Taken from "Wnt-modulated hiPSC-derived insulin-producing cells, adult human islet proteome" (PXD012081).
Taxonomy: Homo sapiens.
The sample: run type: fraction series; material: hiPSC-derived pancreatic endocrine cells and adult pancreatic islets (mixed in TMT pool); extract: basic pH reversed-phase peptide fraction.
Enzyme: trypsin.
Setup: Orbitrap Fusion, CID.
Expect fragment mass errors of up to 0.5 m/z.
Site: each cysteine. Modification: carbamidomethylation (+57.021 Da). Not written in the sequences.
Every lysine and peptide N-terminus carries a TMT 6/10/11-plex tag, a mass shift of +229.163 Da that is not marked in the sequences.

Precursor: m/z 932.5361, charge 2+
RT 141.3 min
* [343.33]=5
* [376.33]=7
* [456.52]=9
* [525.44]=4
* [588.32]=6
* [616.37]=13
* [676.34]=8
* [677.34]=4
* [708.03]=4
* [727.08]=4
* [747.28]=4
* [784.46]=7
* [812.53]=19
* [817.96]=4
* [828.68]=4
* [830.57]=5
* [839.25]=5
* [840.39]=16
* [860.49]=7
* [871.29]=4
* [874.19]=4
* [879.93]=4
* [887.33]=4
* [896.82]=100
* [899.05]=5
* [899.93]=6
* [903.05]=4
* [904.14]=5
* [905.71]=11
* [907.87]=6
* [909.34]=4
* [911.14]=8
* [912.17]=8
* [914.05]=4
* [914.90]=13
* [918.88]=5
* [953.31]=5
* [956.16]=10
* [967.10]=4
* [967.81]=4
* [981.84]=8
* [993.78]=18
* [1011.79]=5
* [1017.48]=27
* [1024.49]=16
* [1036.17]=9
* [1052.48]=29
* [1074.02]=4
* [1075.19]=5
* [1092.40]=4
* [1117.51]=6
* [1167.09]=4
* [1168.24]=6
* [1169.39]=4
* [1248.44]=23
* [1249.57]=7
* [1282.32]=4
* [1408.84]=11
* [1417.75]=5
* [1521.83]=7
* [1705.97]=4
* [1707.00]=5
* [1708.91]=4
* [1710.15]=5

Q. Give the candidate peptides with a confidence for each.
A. LLCPVPDSYTLK, probability 0.99

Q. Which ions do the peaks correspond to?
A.
343.33,b1+
376.33,y1+
456.52,b2+
588.32,a3+
616.37,b3+
784.46,a5+
812.53,b5+
840.39,y5+
1024.49,b7+
1052.48,y7+
1248.44,y9+
1249.57,y9+ isotope
1408.84,y10+
1521.83,y11+

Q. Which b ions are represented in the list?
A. b1, b2, b3, b5 and b7.

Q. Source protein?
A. Ubiquitin carboxyl-terminal hydrolase 40 (USP40, Q9NVE5), residues 808 to 819.

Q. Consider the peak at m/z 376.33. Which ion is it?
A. m/z 376.33, ion y1+, the last residue (K), charge 1+.